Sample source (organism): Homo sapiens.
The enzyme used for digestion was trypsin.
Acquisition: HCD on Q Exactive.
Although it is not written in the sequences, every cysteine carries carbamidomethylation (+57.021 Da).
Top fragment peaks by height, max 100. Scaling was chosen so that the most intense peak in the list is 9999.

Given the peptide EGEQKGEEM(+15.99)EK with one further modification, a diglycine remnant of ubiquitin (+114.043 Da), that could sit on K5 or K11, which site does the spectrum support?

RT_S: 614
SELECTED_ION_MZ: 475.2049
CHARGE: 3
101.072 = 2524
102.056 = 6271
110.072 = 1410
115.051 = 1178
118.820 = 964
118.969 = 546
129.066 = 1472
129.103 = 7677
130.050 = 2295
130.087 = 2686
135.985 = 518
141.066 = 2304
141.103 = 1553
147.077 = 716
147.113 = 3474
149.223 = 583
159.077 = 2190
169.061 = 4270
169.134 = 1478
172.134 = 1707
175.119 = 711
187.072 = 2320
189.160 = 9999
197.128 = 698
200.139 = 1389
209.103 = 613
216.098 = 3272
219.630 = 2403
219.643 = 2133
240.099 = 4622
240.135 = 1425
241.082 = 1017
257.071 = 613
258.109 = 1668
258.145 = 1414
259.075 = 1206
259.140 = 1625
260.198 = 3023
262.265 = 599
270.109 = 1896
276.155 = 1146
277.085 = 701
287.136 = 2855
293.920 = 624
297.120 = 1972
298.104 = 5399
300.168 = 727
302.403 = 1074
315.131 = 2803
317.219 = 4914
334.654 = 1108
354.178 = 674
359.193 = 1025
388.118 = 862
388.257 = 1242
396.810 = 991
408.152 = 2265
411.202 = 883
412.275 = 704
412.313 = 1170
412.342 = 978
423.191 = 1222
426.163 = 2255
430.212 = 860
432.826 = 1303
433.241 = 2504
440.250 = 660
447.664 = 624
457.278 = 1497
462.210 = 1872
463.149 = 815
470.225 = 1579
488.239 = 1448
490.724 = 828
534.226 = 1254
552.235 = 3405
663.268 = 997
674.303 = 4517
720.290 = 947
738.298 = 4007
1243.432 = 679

The modification sits at K5, so the peptide is EGEQK(+114.04)GEEM(+15.99)EK. Placement on K5 fits y1+ at 147.113, y4+ at 552.235 and y6+ at 738.298; placement on K11 does not.

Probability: 99%
Assigned peaks: 101.072 -> Q immonium, 102.056 -> a1+, 129.103 -> y1-H2O+, 130.087 -> y1-NH3+, 147.113 -> y1+, 159.077 -> a2+, 169.061 -> b2-H2O+, 187.072 -> b2+, 258.145 -> y2-H2O+, 276.155 -> y2+, 297.120 -> internal GEQ-H2O, 298.104 -> b3-H2O+, 315.131 -> internal GEQ, 334.654 -> b5-H2O++, 359.193 -> y3-CH4SO+, 423.191 -> y3+, 426.163 -> b4-H2O+, 463.149 -> internal GEEM(+15.99), 488.239 -> y4-CH4SO+, 490.724 -> y7++, 534.226 -> y4-H2O+, 552.235 -> y4+, 663.268 -> y5-H2O+, 674.303 -> y6-CH4SO+, 720.290 -> y6-H2O+, 738.298 -> y6+